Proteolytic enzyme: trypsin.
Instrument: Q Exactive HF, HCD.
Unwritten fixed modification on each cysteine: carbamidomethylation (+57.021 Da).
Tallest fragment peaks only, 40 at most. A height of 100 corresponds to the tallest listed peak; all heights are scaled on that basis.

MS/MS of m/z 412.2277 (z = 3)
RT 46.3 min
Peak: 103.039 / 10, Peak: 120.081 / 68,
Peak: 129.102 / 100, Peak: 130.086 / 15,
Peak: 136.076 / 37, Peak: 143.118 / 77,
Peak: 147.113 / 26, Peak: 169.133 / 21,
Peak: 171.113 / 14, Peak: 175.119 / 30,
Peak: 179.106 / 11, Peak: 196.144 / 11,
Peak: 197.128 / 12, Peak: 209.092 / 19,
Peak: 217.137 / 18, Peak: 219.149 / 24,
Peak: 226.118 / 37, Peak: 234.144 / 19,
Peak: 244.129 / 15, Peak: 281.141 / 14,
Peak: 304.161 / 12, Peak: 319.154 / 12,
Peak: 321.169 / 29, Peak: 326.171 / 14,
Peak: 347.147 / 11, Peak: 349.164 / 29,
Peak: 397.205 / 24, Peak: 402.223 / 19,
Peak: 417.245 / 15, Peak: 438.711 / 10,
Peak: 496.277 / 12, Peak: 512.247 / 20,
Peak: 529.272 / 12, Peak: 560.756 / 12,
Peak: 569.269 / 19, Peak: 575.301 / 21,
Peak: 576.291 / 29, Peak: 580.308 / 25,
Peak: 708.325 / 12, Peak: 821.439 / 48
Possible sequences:
* AVDKPDIVYSK	very high
Formula: C56H91N13O18
Calculated mass: 1233.6605 Da
Error: +0.6 ppm
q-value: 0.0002
Observed mass: 1233.661 Da
Residues the ladder does not order: A1-V2, D3-K4, P5-I7
Fragment ions:
ion	m/z
y1-H2O	129.10
y1-NH3	130.09
Y immonium	136.08
a2	143.12
y1	147.11
b2	171.11
y2	234.14
int PDI	326.17
y3	397.21
y4	496.28
y7	821.44